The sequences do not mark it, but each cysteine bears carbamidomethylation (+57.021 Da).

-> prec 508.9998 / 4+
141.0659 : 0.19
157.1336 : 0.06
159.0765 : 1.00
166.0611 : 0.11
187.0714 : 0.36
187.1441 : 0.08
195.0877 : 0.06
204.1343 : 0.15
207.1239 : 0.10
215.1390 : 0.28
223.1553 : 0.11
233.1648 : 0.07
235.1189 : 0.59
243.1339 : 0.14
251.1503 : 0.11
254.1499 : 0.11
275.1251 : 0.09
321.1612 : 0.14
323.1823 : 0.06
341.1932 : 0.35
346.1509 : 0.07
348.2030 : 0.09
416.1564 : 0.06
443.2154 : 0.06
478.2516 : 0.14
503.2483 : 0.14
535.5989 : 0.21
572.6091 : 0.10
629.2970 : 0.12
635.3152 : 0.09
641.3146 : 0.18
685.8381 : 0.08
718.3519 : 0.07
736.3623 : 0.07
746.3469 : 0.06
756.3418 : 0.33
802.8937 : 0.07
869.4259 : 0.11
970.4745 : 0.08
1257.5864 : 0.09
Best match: DALEPHISAETLDYHHGK (confidence 0.99)
Elemental formula: C89H133N25O30 | Bonds covered: 12 of 17 | Neutral mass: 2031.970 Da
Marked peaks:
* 159.08 = a2
* 187.07 = b2
* 187.14 = TL-CO internal
* 195.09 = HG internal
* 204.13 = y2
* 207.12 = PH-CO internal
* 215.14 = TL internal
* 223.16 = HI-CO internal
* 235.12 = PH internal
* 243.13 = LE internal
* 251.15 = HI internal
* 275.13 = HH internal
* 321.16 = y5 2+
* 323.18 = y3-H2O
* 341.19 = y3
* 348.20 = PHI internal
* 416.16 = DYH internal
* 478.25 = y4
* 503.25 = y13 3+
* 535.60 = y14 3+
* 629.30 = y11 2+
* 635.32 = PHISAE internal
* 641.31 = y5
* 685.84 = y12 2+
* 756.34 = y6
* 802.89 = y14 2+
* 869.43 = y7
* 970.47 = y8
* 1257.59 = y11

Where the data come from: Organism(s): Aliivibrio salmonicida LFI1238. Recorded for this sample: strain: LFI1238; medium: minimal medium with 1% beta-chitin as sole carbon source; time: mid-exponential phase. Protease used: trypsin. The fragmentation method was HCD, and the measurements were made on Q Exactive.